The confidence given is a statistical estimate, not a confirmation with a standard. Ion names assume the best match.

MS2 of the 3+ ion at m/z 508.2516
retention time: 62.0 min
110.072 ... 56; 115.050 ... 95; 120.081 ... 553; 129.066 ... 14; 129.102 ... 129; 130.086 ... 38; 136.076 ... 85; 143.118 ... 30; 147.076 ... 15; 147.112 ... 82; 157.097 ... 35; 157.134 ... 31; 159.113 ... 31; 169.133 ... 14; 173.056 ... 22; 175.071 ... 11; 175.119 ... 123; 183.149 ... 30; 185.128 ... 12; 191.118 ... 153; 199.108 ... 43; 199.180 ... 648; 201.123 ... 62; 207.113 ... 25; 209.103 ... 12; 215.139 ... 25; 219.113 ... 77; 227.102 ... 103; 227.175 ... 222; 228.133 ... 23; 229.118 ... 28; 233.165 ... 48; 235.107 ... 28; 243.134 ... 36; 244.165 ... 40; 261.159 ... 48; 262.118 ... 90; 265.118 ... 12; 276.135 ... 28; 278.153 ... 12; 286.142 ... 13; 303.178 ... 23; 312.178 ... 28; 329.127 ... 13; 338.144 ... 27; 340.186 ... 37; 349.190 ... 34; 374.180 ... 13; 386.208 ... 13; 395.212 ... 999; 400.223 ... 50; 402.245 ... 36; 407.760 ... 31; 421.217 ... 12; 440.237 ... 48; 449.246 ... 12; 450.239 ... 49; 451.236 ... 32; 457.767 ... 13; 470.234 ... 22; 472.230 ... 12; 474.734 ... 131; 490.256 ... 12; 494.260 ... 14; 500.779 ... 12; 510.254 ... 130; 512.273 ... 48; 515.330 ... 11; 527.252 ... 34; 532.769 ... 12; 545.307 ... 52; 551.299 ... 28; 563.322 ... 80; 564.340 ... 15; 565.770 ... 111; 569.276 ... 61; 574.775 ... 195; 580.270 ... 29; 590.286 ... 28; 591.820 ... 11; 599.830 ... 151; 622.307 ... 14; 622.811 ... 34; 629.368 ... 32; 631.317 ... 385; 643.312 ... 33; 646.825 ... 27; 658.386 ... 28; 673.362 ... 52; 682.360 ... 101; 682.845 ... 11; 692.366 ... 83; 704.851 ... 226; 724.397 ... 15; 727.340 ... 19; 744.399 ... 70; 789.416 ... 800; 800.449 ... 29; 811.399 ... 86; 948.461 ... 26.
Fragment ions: 110.072: immonium H, 115.050: b1, 120.081: immonium F, 175.119: y1, 262.118: b2, 276.135: y4-H2O²⁺, 312.178: y2, 338.144: int(EAH), 421.217: y10³⁺, 440.237: y3, 470.234: y11³⁺, 474.734: y7²⁺, 510.254: y8²⁺, 565.770: y9-H2O²⁺, 569.276: y4, 574.775: y9²⁺, 622.307: y10-H2O²⁺, 622.811: y10-NH3²⁺, 631.317: y10²⁺, 682.360: y5, 704.851: y11²⁺, 811.399: y6, 948.461: y7
Putative IDs:
* [+43.0058]-AFLEAHELEQHR 0.99
Modifications: carbamylation on the N-terminus; Bond coverage: 11 of 11; Protein's organism: Homo sapiens

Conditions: Sample species: Homo sapiens. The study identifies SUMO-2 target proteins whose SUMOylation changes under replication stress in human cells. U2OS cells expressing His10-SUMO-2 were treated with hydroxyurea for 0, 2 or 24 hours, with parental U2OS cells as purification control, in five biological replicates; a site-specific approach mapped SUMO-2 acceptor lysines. Conditions of this sample: strain: U2OS; treatment: hydroxyurea; time: 24 h; extract: His10-SUMO-2 conjugate purification (denaturing). Protease used: trypsin. Precursors were fragmented using HCD.